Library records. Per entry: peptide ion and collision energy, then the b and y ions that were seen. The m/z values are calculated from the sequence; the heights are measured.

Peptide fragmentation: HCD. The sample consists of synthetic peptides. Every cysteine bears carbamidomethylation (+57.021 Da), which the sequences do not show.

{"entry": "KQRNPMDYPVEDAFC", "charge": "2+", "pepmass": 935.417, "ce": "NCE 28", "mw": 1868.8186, "mzs": [179.048, 326.117, 397.154, 413.262, 435.716, 517.248, 527.305, 565.774, 615.308, 641.224, 679.830, 737.343, 755.398, 772.862, 837.345, 846.396, 870.425, 1000.408, 1033.488, 1130.541, 1229.609, 1358.652, 1473.679, 1544.716, 1613.672, 1691.785], "intensities": [62, 52, 6, 7, 3, 10, 20, 10, 15, 6, 17, 68, 14, 74, 43, 59, 100, 29, 66, 4, 17, 12, 15, 16, 5, 5], "label": ["y1", "y2", "y3", "b3", "b7^2+", "b8^2+", "b4", "b9^2+", "b10^2+", "y5", "b11^2+", "b12^2+", "b6", "b13^2+", "y7", "b14^2+", "b7", "y8", "b8", "b9", "b10", "b11", "b12", "b13", "y13", "b14"]}

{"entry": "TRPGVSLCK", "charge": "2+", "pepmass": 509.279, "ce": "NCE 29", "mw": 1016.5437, "mzs": [147.113, 258.156, 307.143, 356.211, 380.705, 420.228, 436.226, 458.755, 507.260, 511.299, 598.331, 663.349, 711.415, 760.402, 871.445], "intensities": [75, 48, 85, 7, 11, 13, 17, 8, 24, 31, 30, 8, 100, 70, 66], "label": ["y1", "b2", "y2", "b7^2+", "y7^2+", "y3", "b8^2+", "y8^2+", "y4", "b5", "b6", "y6", "b7", "y7", "b8"]}

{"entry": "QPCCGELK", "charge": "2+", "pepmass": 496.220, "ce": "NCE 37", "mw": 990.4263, "mzs": [147.113, 226.119, 260.197, 386.149, 432.191, 446.261, 606.292, 766.322, 845.328, 863.375], "intensities": [100, 5, 71, 17, 7, 57, 41, 34, 4, 4], "label": ["y1", "b2", "y2", "b3", "y7^2+", "y4", "y5", "y6", "b7", "y7"]}

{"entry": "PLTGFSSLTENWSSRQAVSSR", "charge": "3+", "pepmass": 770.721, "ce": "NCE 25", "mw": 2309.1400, "mzs": [175.119, 211.144, 312.192, 369.213, 516.282, 639.321, 754.366, 810.908, 854.424, 897.940, 971.474, 999.985, 1050.509, 1107.051], "intensities": [4, 39, 12, 7, 9, 5, 8, 8, 14, 37, 11, 34, 100, 14], "label": ["y1", "b2", "b3", "b4", "b5", "y11^2+", "y13^2+", "y14^2+", "y15^2+", "y16^2+", "y17^2+", "y18^2+", "y19^2+", "y20^2+"]}

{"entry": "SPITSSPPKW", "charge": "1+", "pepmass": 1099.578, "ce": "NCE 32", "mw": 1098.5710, "mzs": [185.092, 298.176, 333.192, 399.224, 430.245, 527.298, 614.330, 701.362, 802.409], "intensities": [3, 3, 3, 6, 7, 100, 9, 3, 6], "label": ["b2", "b3", "y2", "b4", "y3", "y4", "y5", "y6", "y7"]}

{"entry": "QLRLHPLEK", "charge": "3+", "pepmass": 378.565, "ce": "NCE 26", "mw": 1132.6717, "mzs": [147.113, 242.150, 243.650, 276.155, 312.179, 324.701, 373.227, 389.239, 398.251, 429.769, 446.772, 486.292, 494.290, 503.314, 511.335, 648.394], "intensities": [21, 1, 100, 23, 3, 23, 61, 25, 8, 8, 5, 78, 30, 17, 16, 65], "label": ["y1", "b2", "y4^2+", "y2", "y5^2+", "b5^2+", "b6^2+", "y3", "b3", "b7^2+", "y7^2+", "y4", "b8^2+", "y8^2+", "b4", "b5"]}

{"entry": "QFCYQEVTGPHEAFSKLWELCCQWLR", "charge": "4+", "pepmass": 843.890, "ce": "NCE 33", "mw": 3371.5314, "mzs": [175.119, 276.134, 288.203, 436.165, 474.282, 602.341, 675.808, 721.680, 732.350, 754.031, 762.372, 806.721, 913.447, 922.402, 924.407, 948.966, 979.799, 1013.487, 1035.486, 1082.017, 1130.543, 1159.054, 1164.529, 1209.578, 1259.112, 1323.633, 1350.608, 1463.692], "intensities": [61, 46, 19, 22, 22, 18, 9, 20, 11, 7, 48, 18, 10, 100, 18, 11, 9, 13, 93, 12, 20, 15, 71, 23, 12, 12, 67, 20], "label": ["y1", "b2", "y2", "b3", "y3", "y4", "y9^2+", "y16^3+", "y10^2+", "y17^3+", "y5", "y19^3+", "y13^2+", "y6", "b22^3+", "y14^2+", "y23^3+", "y15^2+", "y7", "y16^2+", "y17^2+", "y18^2+", "y8", "y19^2+", "y20^2+", "y21^2+", "y9", "y10"]}

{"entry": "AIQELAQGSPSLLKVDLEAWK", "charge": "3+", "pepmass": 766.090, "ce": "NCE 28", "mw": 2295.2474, "mzs": [147.113, 185.128, 313.187, 333.192, 404.229, 442.230, 494.777, 533.272, 555.314, 626.351, 646.356, 699.903, 743.419, 754.409, 761.383, 771.930, 811.431, 835.959, 860.451, 871.478, 898.463, 928.020, 988.546, 992.541, 995.516, 1056.570, 1075.578, 1101.630, 1301.746, 1398.799, 1485.831, 1542.853], "intensities": [14, 20, 31, 18, 12, 48, 3, 5, 16, 11, 10, 42, 15, 4, 11, 65, 2, 47, 14, 100, 3, 40, 18, 38, 3, 20, 2, 11, 3, 23, 2, 6], "label": ["y1", "b2", "b3", "y2", "y3", "b4", "y8^2+", "y4", "b5", "b6", "y5", "y12^2+", "y13^2+", "b7", "y6", "y14^2+", "b8", "y15^2+", "y7", "y16^2+", "b9", "y17^2+", "y8", "y18^2+", "b10", "y19^2+", "b20^2+", "y9", "y11", "y12", "y13", "y14"]}

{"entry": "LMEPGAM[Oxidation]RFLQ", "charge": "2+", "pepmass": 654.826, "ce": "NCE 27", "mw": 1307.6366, "mzs": [147.076, 245.132, 260.160, 374.174, 391.205, 407.229, 419.716, 468.242, 525.249, 528.249, 532.763, 563.330, 581.791, 598.284, 599.286, 710.365, 746.321, 781.403, 838.424, 902.422, 935.477, 1049.491, 1064.519, 1162.575, 1195.560], "intensities": [13, 28, 4, 14, 1, 1, 1, 100, 1, 1, 5, 3, 2, 1, 1, 4, 1, 2, 6, 1, 58, 2, 14, 5, 1], "label": ["y1", "b2", "y2", "b3", "y6^2+", "y3", "y7^2+", "y8^2+", "b9^2+", "b5", "y9^2+", "y4", "b10^2+", "y10^2+", "b6", "y5", "b7", "y6", "y7", "b8", "y8", "b9", "y9", "b10", "y10"]}

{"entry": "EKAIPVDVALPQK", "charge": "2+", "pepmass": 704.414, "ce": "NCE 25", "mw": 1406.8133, "mzs": [147.113, 258.145, 275.171, 329.182, 372.224, 442.266, 483.785, 485.308, 539.319, 540.327, 556.345, 638.387, 639.893, 655.414, 753.414, 770.441, 852.483, 869.509, 923.520, 966.562, 1036.604, 1079.646, 1150.683, 1261.715], "intensities": [1, 12, 1, 14, 16, 33, 1, 2, 1, 1, 2, 1, 3, 3, 2, 2, 1, 1, 2, 100, 7, 8, 14, 1], "label": ["y1", "b2", "y2", "b3", "y3", "b4", "y9^2+", "y4", "b5", "y10^2+", "y5", "b6", "y12^2+", "y6", "b7", "y7", "b8", "y8", "b9", "y9", "b10", "y10", "y11", "b12"]}

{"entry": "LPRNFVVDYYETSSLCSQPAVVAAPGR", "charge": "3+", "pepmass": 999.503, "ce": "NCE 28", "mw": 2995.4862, "mzs": [175.119, 329.193, 400.230, 419.251, 471.264, 471.267, 570.336, 669.404, 698.848, 749.372, 826.493, 837.494, 941.520, 965.553, 1052.585, 1104.584, 1212.615, 1267.647, 1325.699, 1396.690, 1412.731], "intensities": [8, 48, 19, 10, 30, 30, 34, 8, 6, 8, 12, 100, 8, 14, 21, 10, 33, 10, 10, 9, 11], "label": ["y1", "y3", "y4", "y9^2+", "b8^2+", "y5", "y6", "y7", "b11^2+", "b12^2+", "b7", "y9", "b8", "y10", "y11", "b9", "y12", "b10", "y13", "b11", "y14"]}

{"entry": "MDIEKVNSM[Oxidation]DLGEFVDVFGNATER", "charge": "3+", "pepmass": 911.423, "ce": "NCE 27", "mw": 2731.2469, "mzs": [175.119, 247.075, 304.162, 360.159, 405.209, 447.227, 476.246, 489.201, 554.275, 590.255, 617.296, 646.797, 647.311, 675.307, 716.365, 739.829, 794.379, 813.363, 830.408, 893.448, 917.440, 920.411, 969.945, 1008.474, 1064.475, 1107.543, 1179.502, 1254.611, 1292.586, 1349.608, 1383.654, 1440.675, 1478.650, 1625.719], "intensities": [8, 12, 2, 6, 9, 3, 7, 9, 3, 20, 5, 5, 64, 8, 14, 21, 100, 8, 11, 38, 4, 10, 3, 90, 5, 34, 14, 18, 8, 3, 3, 13, 14, 4], "label": ["y1", "b2", "y2", "b3", "y3", "y8^2+", "y4", "b4", "y10^2+", "b10^2+", "b5", "b11^2+", "y6", "b12^2+", "b6", "b13^2+", "y7", "b14^2+", "b7", "y8", "b8", "b16^2+", "b17^2+", "y9", "b9", "y10", "b10", "y11", "b11", "b12", "y12", "y13", "b13", "b14"]}

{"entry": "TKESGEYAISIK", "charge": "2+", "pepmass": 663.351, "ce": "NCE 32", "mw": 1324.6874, "mzs": [147.113, 230.150, 260.197, 347.229, 359.193, 398.180, 433.698, 446.225, 460.313, 503.246, 531.350, 533.756, 612.827, 632.289, 694.413, 795.352, 823.456, 866.389, 880.477, 967.509, 979.473, 1066.505, 1096.552, 1179.589, 1224.647], "intensities": [34, 84, 16, 56, 48, 1, 3, 7, 21, 2, 15, 2, 33, 4, 16, 5, 5, 10, 24, 63, 6, 6, 100, 1, 1], "label": ["y1", "b2", "y2", "y3", "b3", "b7^2+", "b8^2+", "b4", "y4", "b5", "y5", "b10^2+", "y11^2+", "b6", "y6", "b7", "y7", "b8", "y8", "y9", "b9", "b10", "y10", "b11", "y11"]}